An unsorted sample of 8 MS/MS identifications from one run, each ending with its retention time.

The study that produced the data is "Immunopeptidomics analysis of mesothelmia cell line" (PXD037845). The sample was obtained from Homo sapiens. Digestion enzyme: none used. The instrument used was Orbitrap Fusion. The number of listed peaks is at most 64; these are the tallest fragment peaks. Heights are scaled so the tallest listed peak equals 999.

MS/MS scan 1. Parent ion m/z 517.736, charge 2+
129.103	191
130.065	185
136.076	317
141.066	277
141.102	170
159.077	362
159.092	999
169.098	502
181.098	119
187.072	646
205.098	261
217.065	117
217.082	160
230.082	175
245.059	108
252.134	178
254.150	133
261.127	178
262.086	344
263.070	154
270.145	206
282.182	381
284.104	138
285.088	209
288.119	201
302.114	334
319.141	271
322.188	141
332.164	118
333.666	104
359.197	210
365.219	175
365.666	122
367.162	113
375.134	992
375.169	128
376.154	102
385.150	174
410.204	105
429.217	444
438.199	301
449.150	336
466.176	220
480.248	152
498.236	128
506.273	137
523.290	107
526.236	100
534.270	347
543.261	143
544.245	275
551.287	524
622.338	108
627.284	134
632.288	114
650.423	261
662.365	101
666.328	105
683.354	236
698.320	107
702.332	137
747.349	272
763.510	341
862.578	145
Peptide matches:
1) ADTPAIM[+15.9949]NW [0.99]
Fragment assignments:
159.092: immonium W
187.072: b2+
551.287: b6-H2O+
429.217: int. PAIM[+15.9949]
282.182: int. PAI
159.077: a2+
449.150: y3-NH3+
302.114: y2-NH3+
438.199: b5-H2O+
747.349: y6+
319.141: y2+
205.098: y1+
683.354: y6-CH4SO+
466.176: y3+
270.145: int. TPA
288.119: b3+
252.134: int. TPA-H2O
543.261: int. PAIM[+15.9949]N
375.169: int. IM[+15.9949]N
332.164: int. AIM[+15.9949]
367.162: b4-H2O+
698.320: b7-H2O+
RT: 64.4 min

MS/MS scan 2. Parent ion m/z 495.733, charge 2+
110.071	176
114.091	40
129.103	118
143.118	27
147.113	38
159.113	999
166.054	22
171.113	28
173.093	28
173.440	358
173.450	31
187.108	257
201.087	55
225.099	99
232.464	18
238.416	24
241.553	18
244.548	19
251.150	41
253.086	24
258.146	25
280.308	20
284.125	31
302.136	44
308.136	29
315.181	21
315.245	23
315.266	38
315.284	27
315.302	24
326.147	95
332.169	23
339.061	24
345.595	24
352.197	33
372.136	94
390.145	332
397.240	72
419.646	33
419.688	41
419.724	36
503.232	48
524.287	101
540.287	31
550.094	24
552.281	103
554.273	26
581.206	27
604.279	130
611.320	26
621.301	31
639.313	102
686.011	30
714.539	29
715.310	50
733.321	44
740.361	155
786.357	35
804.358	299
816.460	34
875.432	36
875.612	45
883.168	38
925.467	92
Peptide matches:
1) SVAETLHSM[+15.9949] [0.99]
Fragment assignments:
159.113: a2+
390.145: y3+
804.358: y7+
187.108: b2+
110.071: immonium H
740.361: y7-CH4SO+
604.279: y5+
225.099: int. HS
326.147: y3-CH4SO+
372.136: y3-H2O+
201.087: int. AE
715.310: y6-H2O+
503.232: y4+
302.136: int. AET
733.321: y6+
251.150: int. LH
352.197: int. TLH
284.125: int. AET-H2O
173.093: int. AE-CO
171.113: int. VA
143.118: int. VA-CO
258.146: b3+
253.086: y2+
166.054: y1+
RT: 26.0 min

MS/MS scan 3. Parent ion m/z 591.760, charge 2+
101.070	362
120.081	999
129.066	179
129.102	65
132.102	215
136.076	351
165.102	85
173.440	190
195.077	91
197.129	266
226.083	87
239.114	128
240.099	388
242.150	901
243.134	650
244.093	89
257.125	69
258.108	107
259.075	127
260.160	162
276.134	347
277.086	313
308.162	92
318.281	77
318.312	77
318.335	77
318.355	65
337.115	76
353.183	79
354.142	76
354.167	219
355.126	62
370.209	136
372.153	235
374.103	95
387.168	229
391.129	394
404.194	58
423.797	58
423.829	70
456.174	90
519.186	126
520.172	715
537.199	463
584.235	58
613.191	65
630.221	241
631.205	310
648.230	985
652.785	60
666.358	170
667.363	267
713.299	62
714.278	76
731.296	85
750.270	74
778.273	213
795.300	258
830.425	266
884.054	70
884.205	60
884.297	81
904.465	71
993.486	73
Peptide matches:
1) M[+15.9949]ENEQFQQL [0.99]
Fragment assignments:
120.081: immonium F
648.230: b5+
242.150: y2-H2O+
520.172: b4+
243.134: y2-NH3+
391.129: b3+
240.099: int. EQ-H2O
101.070: immonium Q
276.134: int. QF
277.086: b2+
631.205: b5-NH3+
795.300: b6+
630.221: b5-H2O+
372.153: int. NEQ
132.102: y1+
778.273: b6-NH3+
260.160: y2+
370.209: y3-H2O+
259.075: b2-H2O+
258.108: int. EQ
374.103: b3-NH3+
456.174: b4-CH4SO+
244.093: int. EN
226.083: int. EN-H2O
731.296: b6-CH4SO+
354.142: int. NEQ-H2O
257.125: int. QQ
584.235: b5-CH4SO+
404.194: int. QFQ
RT: 51.4 min

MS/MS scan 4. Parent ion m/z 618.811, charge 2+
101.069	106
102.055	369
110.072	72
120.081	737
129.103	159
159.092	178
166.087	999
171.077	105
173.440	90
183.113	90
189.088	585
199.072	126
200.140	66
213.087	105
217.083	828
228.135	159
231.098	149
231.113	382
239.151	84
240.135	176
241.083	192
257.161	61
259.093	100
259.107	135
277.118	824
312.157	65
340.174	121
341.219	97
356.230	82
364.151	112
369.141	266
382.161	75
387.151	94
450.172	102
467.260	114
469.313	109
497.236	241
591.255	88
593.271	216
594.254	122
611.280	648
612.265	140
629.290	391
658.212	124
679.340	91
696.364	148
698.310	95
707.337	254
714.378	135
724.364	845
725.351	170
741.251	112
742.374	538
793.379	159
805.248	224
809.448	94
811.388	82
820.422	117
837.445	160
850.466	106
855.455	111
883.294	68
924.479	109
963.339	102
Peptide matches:
1) EEQKNILSEF [0.99]
Fragment assignments:
166.087: y1+
724.364: b6-H2O+
217.083: int. SE
277.118: y2-H2O+
120.081: immonium F
611.280: b5-H2O+
189.088: int. SE-CO
742.374: b6+
629.290: b5+
102.055: a1+
369.141: b3-H2O+
497.236: b4-H2O+
241.083: b2-H2O+
725.351: b6-NH3+
837.445: b7-H2O+
228.135: int. NI
231.098: a2+
612.265: b5-NH3+
714.378: a6+
199.072: int. SE-H2O
364.151: y3-H2O+
855.455: b7+
469.313: int. KNIL
924.479: b8-H2O+
850.466: y7+
259.093: b2+
341.219: int. NIL
387.151: b3+
356.230: int. KNI
382.161: y3+
200.140: int. NI-CO
257.161: int. QK
RT: 65.8 min

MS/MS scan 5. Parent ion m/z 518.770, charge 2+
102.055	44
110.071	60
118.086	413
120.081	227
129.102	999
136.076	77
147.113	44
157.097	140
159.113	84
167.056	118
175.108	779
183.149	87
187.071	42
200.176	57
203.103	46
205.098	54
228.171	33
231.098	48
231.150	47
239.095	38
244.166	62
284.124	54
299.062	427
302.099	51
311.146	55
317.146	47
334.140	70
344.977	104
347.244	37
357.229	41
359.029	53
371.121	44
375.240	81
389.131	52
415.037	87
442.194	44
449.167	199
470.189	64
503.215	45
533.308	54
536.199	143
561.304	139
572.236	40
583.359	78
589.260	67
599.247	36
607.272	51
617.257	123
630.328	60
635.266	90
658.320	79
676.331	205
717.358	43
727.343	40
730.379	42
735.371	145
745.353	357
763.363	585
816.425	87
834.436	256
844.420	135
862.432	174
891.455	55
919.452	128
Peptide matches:
1) KVFGEDSVGV [0.99]
Fragment assignments:
175.108: y2+
763.363: b7+
118.086: y1+
745.353: b7-H2O+
834.436: a8+
120.081: immonium F
676.331: b6+
449.167: int. FGED
862.432: b8+
735.371: a7+
157.097: y2-H2O+
561.304: b5+
844.420: b8-H2O+
919.452: b9+
375.240: b3+
658.320: b6-H2O+
334.140: int. FGE
200.176: a2+
891.455: a9+
205.098: int. FG
533.308: a5+
389.131: int. GEDS
302.099: int. GED
102.055: immonium E
187.071: int. GE
357.229: b3-H2O+
347.244: a3+
228.171: b2+
RT: 47.5 min

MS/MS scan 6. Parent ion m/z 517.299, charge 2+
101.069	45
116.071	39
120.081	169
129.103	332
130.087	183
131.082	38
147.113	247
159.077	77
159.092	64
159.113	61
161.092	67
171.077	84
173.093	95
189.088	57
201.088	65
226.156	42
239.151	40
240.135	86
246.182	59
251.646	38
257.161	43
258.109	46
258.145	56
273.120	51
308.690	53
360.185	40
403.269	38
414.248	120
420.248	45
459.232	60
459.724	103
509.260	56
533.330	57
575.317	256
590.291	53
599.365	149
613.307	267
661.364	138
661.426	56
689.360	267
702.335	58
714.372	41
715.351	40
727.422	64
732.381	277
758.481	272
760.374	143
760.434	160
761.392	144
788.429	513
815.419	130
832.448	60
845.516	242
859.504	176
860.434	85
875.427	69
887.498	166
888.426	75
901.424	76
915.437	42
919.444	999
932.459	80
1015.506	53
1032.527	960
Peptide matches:
1) STSPKITTAK [0.99]
Fragment assignments:
129.103: y1-H2O+
758.481: y7+
147.113: y1+
845.516: y8+
130.087: y1-NH3+
171.077: b2-H2O+
161.092: a2+
533.330: y5+
189.088: b2+
661.426: y6+
258.109: b3-H2O+
420.248: y4+
RT: 19.2 min

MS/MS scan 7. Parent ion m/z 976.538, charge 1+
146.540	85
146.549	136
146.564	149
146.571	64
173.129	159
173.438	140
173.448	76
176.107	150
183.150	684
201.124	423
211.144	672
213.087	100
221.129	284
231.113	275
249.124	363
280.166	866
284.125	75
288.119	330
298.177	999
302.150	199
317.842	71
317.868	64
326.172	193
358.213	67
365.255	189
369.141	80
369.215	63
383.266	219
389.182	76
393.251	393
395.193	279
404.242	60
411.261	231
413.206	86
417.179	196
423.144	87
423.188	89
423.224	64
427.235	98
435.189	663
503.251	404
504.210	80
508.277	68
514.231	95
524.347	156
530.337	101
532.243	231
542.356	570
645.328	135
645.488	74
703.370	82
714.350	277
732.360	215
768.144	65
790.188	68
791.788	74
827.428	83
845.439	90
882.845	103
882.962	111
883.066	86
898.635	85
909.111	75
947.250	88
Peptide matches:
1) FTADPLSLL [0.99]
Fragment assignments:
298.177: int. PLS
280.166: int. PLS-H2O
435.189: b4+
542.356: y5+
249.124: b2+
288.119: int. TAD
221.129: a2+
714.350: b7-H2O+
411.261: int. PLSL
532.243: b5+
732.360: b7+
417.179: b4-H2O+
326.172: int. DPL
524.347: y5-H2O+
645.328: b6+
514.231: b5-H2O+
845.439: b8+
413.206: int. DPLS
827.428: b8-H2O+
284.125: int. ADP
RT: 106.1 min

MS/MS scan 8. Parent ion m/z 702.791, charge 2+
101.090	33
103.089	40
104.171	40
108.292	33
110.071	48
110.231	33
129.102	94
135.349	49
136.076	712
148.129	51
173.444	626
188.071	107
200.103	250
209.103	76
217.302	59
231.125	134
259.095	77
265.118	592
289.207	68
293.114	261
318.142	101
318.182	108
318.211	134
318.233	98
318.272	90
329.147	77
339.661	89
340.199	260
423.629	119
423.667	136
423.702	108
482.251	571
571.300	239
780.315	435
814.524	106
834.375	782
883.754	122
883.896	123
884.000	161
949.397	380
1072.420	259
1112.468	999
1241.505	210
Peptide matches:
1) YEYDTREDQW [0.99]
Fragment assignments:
1112.468: y8+
834.375: y6+
136.076: immonium Y
265.118: a2+
949.397: y7+
293.114: b2+
1072.420: b8+
1241.505: y9+
RT: 49.8 min